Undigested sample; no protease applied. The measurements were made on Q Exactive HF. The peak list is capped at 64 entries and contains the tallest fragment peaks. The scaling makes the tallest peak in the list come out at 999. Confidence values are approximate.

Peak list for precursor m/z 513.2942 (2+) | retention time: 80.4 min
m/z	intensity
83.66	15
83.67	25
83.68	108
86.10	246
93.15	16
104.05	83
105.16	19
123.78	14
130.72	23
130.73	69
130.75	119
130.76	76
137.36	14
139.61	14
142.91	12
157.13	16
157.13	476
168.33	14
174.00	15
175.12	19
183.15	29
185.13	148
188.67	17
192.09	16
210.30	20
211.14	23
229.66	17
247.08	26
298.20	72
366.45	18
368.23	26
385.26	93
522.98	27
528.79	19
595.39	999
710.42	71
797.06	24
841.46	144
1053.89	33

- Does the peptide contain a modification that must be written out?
  None.

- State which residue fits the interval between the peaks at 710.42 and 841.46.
  That is a gap of 131.04, so it matches methionine (M) (residue mass 131.04).

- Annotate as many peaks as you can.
  175.12 -> y1+ +R, 385.26 -> y3+ +PL, 595.39 -> y5+ +PL, 298.20 -> y5++, 710.42 -> y6+ +D, 841.46 -> y7+ +M, 185.13 -> b2+ +AI, 368.23 -> y3-NH3+, 157.13 -> a2+, 183.15 -> internal PL-CO, 211.14 -> internal PL, 247.08 -> internal MD, 86.10 -> imm(L/I), 104.05 -> imm(M)

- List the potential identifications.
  {"AIMDPLPLR": "very high"}

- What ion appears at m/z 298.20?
  The peak at m/z 298.20 is the ion y5++, which here means the last 5 residues (PLPLR), charge 2+.

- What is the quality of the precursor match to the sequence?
  Since the calculated m/z is 513.2942, the error works out to -0.1 ppm.

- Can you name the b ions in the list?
  b2.

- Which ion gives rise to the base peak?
  m/z: 595.39 | Ion: y5+ | Description: the last 5 residues (PLPLR), charge 1+